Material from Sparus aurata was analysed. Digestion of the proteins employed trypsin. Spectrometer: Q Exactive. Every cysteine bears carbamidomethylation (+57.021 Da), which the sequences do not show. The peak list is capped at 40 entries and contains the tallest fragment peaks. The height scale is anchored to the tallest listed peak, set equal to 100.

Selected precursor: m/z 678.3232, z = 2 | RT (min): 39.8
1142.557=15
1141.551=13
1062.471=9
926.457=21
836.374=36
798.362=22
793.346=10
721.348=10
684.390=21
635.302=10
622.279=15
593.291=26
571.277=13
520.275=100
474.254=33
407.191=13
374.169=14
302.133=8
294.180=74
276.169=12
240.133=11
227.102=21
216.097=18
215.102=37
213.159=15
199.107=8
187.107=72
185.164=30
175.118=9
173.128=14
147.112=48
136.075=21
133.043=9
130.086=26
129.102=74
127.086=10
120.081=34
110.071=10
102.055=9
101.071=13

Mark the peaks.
[(147.112, "y1"), (294.180, "y2"), (520.275, "y4"), (635.302, "y5"), (798.362, "y6"), (926.457, "y7"), (1141.551, "y9"), (571.277, "y9++"), (215.102, "b2"), (302.133, "b3"), (721.348, "b6"), (836.374, "b7"), (1062.471, "b9"), (129.102, "y1-H2O"), (130.086, "y1-NH3"), (276.169, "y2-H2O"), (187.107, "a2"), (199.107, "internal PE-CO"), (216.097, "internal SQ"), (227.102, "internal PE"), (374.169, "internal PEF"), (407.191, "internal KYD"), (101.071, "imm Q"), (102.055, "imm E"), (120.081, "imm F"), (136.075, "imm Y"), (1142.557, "y9 isotope")]

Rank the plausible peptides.
DVSQKYDPEFK, very likely, 90%

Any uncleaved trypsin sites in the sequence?
After K5; 1 in total.